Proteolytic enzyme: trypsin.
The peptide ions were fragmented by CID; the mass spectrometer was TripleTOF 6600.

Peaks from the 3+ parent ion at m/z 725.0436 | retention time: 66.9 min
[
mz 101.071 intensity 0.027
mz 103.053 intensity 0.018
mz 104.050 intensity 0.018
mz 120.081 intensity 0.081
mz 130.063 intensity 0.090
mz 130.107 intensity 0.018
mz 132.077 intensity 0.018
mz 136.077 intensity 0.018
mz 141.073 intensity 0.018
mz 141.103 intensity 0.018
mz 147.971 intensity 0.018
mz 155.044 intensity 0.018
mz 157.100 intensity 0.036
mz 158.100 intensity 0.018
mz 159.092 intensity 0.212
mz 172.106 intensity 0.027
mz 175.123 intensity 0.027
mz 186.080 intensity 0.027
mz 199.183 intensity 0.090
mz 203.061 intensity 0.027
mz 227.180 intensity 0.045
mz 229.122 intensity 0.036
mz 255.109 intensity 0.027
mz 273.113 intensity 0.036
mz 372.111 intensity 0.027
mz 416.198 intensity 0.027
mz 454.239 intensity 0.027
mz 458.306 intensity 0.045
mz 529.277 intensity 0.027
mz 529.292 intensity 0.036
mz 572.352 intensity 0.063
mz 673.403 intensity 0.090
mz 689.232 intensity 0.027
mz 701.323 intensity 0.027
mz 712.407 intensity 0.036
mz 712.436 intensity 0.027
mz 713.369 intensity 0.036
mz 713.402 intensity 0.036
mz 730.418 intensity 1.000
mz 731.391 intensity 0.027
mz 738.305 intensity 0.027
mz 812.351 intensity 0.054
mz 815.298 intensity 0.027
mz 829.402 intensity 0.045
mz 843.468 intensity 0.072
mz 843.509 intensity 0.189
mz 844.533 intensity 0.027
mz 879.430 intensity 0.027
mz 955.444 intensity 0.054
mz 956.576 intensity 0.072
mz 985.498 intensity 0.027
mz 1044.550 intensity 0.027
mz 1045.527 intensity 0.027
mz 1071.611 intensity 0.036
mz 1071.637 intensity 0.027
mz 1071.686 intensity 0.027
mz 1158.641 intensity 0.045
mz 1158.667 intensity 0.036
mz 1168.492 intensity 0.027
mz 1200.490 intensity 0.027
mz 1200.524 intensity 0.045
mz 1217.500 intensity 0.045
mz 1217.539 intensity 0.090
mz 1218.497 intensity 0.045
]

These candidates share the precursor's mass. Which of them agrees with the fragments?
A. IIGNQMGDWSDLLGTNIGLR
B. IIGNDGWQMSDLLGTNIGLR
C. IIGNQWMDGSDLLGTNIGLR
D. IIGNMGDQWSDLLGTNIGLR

D fits best. The b and y ions that match come to 11 for A, 10 for B, 10 for C and 13 for D.

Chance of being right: 99%
Fragment assignments: 458.306 [y(4)] | 572.352 [y(5)] | 673.403 [y(6)] | 730.418 [y(7)] | 843.509 [y(8)] | 956.576 [y(9)] | 1071.611 [y(10)] | 1158.641 [y(11)] | 227.180 [b(2)] | 529.277 [b(5)] | 701.323 [b(7)] | 829.402 [b(8)] | 1217.539 [b(11)] | 712.407 [y(7)-H2O] | 713.402 [y(7)-NH3] | 879.430 [y(16)-H2O²⁺] | 812.351 [b(8)-NH3] | 1200.490 [b(11)-NH3] | 199.183 [a(2)] | 416.198 [internal-IGNM] | 101.071 [immonium Q] | 104.050 [immonium M] | 159.092 [immonium W]